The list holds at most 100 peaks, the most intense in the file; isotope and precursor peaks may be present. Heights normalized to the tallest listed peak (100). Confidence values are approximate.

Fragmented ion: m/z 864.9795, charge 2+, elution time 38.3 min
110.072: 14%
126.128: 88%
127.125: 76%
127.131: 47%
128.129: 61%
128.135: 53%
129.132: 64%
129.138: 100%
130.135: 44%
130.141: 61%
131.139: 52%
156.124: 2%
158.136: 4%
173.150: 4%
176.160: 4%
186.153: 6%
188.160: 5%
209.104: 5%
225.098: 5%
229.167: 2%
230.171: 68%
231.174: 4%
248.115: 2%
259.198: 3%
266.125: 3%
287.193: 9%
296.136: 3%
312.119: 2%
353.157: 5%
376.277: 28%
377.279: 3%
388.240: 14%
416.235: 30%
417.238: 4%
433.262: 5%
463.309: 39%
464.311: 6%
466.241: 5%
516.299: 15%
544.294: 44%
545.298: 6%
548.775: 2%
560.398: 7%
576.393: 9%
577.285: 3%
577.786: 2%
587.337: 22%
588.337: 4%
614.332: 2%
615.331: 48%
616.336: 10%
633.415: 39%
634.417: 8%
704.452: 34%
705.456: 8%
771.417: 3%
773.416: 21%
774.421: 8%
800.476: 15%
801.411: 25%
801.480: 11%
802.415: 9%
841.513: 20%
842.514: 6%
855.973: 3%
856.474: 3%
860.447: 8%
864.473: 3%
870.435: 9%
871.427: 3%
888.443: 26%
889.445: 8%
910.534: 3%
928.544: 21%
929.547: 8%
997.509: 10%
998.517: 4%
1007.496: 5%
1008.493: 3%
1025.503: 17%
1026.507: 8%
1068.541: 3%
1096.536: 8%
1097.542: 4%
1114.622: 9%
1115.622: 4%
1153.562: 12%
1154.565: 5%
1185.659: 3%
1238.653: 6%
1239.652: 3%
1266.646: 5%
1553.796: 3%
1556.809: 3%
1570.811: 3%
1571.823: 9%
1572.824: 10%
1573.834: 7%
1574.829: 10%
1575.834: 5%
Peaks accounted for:
- y1, 376.28
- y2, 463.31
- y3, 576.39
- y4, 633.42
- y5, 704.45
- y6, 841.51
- y7, 928.54
- y8, 1114.62
- y9, 1185.66
- b1, 287.19
- b2, 416.24
- b3, 544.29
- b4, 615.33
- b5, 801.41
- b6, 888.44
- b7, 1025.50
- b8, 1096.54
- b8++, 548.78
- b9, 1153.56
- b9++, 577.29
- b10, 1266.65
- y7-H2O, 910.53
- b6-H2O, 870.44
- b7-H2O, 1007.50
- a1, 259.20
- a2, 388.24
- a3, 516.30
- a4, 587.34
- a5, 773.42
- a6, 860.45
- a7, 997.51
- a8, 1068.54
- a10, 1238.65
- p-H2O++, 855.97
- internal HA, 209.10
- internal SH, 225.10
- internal HAG, 266.13
- internal SHA, 296.14
- internal SHAG, 353.16
- H immonium, 110.07
- tag ion, 230.17
- reporter ion, 126.13
- reporter ion, 127.13
- reporter ion, 127.13
- reporter ion, 128.13
- reporter ion, 128.14
- reporter ion, 129.13
- reporter ion, 129.14
- reporter ion, 130.14
- reporter ion, 130.14
- reporter ion, 131.14
- tag ion isotope, 231.17
- y1 isotope, 377.28
- b2 isotope, 417.24
- y2 isotope, 464.31
- b3 isotope, 545.30
- b9++ isotope, 577.79
- a4 isotope, 588.34
- b4 isotope, 616.34
- y4 isotope, 634.42
- y5 isotope, 705.46
- a5 isotope, 774.42
- b5 isotope, 802.42
- y6 isotope, 842.51
- p-H2O++ isotope, 856.47
- b6 isotope, 889.45
- y7 isotope, 929.55
- a7 isotope, 998.52
- b7-H2O isotope, 1008.49
- b7 isotope, 1026.51
- b8 isotope, 1097.54
- y8 isotope, 1115.62
- b9 isotope, 1154.57
- a10 isotope, 1239.65
Candidate: (tmt)-GEQAWSHAGISK(tmt), probability 0.99
Chemical formula: C71[13C]8H123N19[15N]2O22
Error: +4.8 ppm
Intensity explained: 91%
Bonds covered: 11 of 11
Protein match: Titin (Ttn, A2ASS6)
Position in protein: 29294-29305
Neutral mass: 1727.944 Da
Stretches of unproven order: none

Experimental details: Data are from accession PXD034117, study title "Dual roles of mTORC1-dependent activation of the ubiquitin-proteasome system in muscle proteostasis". The sample analysed here came from Mus musculus. Sample conditions: material: skeletal muscle. The sample was digested using trypsin. Mass spectrometer: Q Exactive HF.